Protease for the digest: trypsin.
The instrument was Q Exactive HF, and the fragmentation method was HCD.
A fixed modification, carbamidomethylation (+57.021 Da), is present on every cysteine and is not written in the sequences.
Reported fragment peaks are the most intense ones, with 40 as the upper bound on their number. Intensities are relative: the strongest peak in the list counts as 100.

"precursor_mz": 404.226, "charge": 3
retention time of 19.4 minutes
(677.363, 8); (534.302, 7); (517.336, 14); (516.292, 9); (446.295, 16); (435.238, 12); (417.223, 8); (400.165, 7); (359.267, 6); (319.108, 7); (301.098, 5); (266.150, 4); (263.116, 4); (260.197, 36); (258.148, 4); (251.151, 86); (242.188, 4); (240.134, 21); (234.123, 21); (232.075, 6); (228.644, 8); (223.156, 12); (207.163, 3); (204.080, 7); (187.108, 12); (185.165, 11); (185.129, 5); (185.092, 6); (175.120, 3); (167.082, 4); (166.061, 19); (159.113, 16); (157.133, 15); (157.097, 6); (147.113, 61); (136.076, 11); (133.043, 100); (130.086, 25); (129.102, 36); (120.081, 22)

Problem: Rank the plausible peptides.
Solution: {"LHPSVCASVIK": 0.99}

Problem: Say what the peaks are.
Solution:
133.043	imm C(cam)
251.151	b_2
147.113	y_1
260.197	y_2
129.102	y_1-H2O
130.086	y_1-NH3
446.295	y_4
159.113	internal SV-CO
517.336	y_5
223.156	a_2
435.238	b_4
187.108	internal SV
516.292	b_5-H2O
417.223	b_4-H2O
677.363	y_6
204.080	internal CA-CO
534.302	b_5
319.108	internal CAS
232.075	internal CA
359.267	y_3
157.097	internal PS-CO
185.092	internal PS
301.098	internal CAS-H2O
242.188	y_2-H2O
167.082	internal PS-H2O

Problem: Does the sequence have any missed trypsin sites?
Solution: Missed cleavages: none.